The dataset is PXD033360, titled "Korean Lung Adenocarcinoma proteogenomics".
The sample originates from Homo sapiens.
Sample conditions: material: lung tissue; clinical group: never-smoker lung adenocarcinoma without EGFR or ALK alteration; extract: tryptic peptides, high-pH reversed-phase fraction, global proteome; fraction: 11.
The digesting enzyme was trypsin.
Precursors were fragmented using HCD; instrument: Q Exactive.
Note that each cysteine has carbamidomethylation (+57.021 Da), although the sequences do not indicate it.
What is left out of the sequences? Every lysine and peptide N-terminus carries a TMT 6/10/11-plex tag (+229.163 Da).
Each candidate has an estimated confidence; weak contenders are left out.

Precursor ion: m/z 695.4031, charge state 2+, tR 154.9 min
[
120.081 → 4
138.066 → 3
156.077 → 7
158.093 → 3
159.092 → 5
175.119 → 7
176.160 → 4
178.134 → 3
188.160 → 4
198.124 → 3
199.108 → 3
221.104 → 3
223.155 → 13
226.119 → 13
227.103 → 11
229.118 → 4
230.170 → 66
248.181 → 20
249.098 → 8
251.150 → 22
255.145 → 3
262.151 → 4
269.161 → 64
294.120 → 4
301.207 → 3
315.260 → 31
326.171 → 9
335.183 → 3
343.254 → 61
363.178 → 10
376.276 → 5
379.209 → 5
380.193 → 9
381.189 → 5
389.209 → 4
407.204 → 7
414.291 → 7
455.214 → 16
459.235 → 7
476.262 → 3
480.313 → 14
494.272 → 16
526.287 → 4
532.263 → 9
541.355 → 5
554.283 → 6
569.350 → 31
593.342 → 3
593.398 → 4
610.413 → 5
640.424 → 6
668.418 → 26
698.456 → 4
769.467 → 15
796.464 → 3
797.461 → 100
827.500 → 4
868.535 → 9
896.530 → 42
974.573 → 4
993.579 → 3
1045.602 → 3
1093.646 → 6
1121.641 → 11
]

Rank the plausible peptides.
LPEVEVPQHL
Certainty: confident, 99%

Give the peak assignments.
y2: 269.16
y4: 494.27
y5: 593.34
b1: 343.25
b3: 569.35
b4: 668.42
b5: 797.46
b6: 896.53
b7: 993.58
b8: 1121.64
y2-18: 251.15
y3-18: 379.21
y3-17: 380.19
y4-18: 476.26
a1: 315.26
a3: 541.36
a4: 640.42
a5: 769.47
a6: 868.54
a8: 1093.65
int. PQ-28: 198.12
int. PE-28: 199.11
int. PQ: 226.12
int. PE: 227.10
int. EV: 229.12
int. PEV: 326.17
int. PQH: 363.18
int. PEVE: 455.21
int. PEVEV: 554.28
cleaved tag: 230.17

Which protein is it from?
Nucleobindin-1 (NUCB1, Q02818), residues 452 to 461.

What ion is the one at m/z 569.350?
Ion b3 is the peak at m/z 569.350: the first 3 residues (LPE), charge 1+.